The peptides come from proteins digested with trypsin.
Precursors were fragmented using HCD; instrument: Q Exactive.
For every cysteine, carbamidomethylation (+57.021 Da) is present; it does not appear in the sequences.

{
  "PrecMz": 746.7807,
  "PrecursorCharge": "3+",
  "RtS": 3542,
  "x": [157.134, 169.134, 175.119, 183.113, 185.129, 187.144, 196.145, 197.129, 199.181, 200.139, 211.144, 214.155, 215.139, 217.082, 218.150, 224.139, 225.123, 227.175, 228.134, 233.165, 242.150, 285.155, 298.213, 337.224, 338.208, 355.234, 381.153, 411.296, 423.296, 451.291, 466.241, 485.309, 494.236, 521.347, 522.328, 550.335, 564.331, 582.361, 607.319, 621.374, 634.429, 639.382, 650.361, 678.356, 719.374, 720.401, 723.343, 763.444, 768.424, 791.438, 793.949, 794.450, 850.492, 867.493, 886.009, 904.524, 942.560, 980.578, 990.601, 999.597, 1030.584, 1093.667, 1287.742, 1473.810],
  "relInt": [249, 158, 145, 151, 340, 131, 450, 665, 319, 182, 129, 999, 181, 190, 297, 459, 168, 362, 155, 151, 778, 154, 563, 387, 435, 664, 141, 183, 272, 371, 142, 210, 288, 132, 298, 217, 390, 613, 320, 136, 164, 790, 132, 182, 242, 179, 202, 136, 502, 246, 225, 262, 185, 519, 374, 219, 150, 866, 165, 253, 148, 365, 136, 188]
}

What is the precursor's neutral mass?
That works out to 2237.320 Da: (m/z − 1.00728) × 3.

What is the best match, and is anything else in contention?
QLLIALLADGHILVEGPPGLAK (prob. 99%)

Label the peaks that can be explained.
mz,ion
157.13,internal IA-28
185.13,internal IA
199.18,internal LL-28
200.14,y2-18
214.16,a2
218.15,y2
224.14,b2-18
225.12,b2-17
227.18,internal LL
242.15,b2
298.21,internal LIA
337.22,b3-18
338.21,b3-17
355.23,b3
381.15,internal ADGH
411.30,internal LLIA
451.29,b4-17
485.31,y5
521.35,b5-18
522.33,b5-17
564.33,b11-18^2+
582.36,y6
634.43,b6-18
639.38,y7
768.42,y8
793.95,y16^2+
794.45,y16^2+ M+1
850.49,y17^2+
867.49,y9
886.01,y18^2+
942.56,y19^2+
980.58,y10
990.60,b10-18
1093.67,y11
1287.74,y13
1473.81,y15

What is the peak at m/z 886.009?
The peak at m/z 886.009 is the ion y18^2+, which here means the last 18 residues (ALLADGHILVEGPPGLAK), charge 2+.